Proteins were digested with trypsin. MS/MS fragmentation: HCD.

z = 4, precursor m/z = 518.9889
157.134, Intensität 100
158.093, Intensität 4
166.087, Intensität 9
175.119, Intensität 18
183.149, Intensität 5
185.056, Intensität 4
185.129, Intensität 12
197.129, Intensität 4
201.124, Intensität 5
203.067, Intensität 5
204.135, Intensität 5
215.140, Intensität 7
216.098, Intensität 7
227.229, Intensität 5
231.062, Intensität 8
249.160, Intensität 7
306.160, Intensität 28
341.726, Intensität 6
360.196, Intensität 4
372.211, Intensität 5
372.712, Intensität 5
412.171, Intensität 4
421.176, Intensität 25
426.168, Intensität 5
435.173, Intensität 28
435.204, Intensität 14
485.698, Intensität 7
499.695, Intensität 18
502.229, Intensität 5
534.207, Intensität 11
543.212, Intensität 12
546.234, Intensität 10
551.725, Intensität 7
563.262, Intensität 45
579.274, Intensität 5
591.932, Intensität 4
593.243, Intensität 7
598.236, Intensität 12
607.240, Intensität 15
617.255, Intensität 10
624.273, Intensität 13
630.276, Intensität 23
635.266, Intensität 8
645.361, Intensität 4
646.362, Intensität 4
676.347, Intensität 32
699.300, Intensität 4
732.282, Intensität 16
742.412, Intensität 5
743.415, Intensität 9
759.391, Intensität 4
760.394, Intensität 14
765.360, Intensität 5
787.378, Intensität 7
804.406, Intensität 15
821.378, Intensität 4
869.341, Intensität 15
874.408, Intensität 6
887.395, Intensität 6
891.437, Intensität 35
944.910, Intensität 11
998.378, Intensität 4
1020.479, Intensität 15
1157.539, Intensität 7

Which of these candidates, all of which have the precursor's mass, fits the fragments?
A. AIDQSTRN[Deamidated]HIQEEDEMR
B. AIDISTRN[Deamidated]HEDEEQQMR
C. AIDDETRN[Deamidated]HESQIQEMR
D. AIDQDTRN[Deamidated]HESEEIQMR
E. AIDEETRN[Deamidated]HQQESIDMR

Answer C: AIDDETRN[Deamidated]HESQIQEMR. Matched b and y ions by option: 8 for A, 7 for B, 18 for C, 9 for D and 7 for E.

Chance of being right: 0.95
Fragment matches: 175.119 is y1+; 306.160 is y2+; 435.204 is y3+; 563.262 is y4+; 676.347 is y5+; 804.406 is y6+; 891.437 is y7+; 1020.479 is y8+; 1157.539 is y9+; 579.274 is y9++; 765.360 is y12++; 887.395 is y14++; 591.932 is y14+++; 944.910 is y15++; 630.276 is y15+++; 185.129 is b2+; 635.266 is b11++; 699.300 is b12++; 158.093 is y1-NH3+; 546.234 is y4-NH3+; 787.378 is y6-NH3+; 874.408 is y7-NH3+; 502.229 is y8-NH3++; 821.378 is y13-NH3++; 157.134 is a2+; 203.067 is DD-CO internal; 216.098 is SQ internal; 231.062 is DD internal